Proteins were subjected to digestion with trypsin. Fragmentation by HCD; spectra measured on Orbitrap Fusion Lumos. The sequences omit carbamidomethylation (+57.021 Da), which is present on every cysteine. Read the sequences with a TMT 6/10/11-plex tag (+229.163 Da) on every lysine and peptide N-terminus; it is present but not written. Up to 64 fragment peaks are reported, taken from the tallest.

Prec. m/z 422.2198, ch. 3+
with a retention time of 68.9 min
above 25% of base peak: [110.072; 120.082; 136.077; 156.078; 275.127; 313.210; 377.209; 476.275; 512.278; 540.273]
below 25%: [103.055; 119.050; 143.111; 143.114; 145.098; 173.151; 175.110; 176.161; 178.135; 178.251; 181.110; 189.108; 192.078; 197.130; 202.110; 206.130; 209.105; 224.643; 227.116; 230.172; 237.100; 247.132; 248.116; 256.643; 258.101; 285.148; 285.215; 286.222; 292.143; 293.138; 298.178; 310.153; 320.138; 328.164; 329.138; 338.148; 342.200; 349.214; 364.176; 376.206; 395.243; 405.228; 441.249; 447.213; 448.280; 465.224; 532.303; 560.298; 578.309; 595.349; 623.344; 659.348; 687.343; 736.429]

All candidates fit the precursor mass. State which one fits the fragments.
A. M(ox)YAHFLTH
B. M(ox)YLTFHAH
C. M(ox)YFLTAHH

Selected: C, M(ox)YFLTAHH.

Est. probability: 99%
Assignments: 120.08 is imm. F, 377.21 is b_1, 156.08 is y_1, 540.27 is b_2, 110.07 is imm. H, 136.08 is imm. Y, 275.13 is y_2-H2O, 476.28 is b_2-CH4SO, 512.28 is a_2, 310.15 is int. TAH, 230.17 is tag ion, 623.34 is b_3-CH4SO, 465.22 is y_4, 687.34 is b_3, 293.14 is y_2, 209.11 is int. AH, 292.14 is int. TAH-H2O, 659.35 is a_3, 364.18 is y_3, 181.11 is int. AH-CO, 578.31 is y_5, 560.30 is y_5-H2O, 447.21 is y_4-H2O, 736.43 is b_4-CH4SO, 349.21 is a_1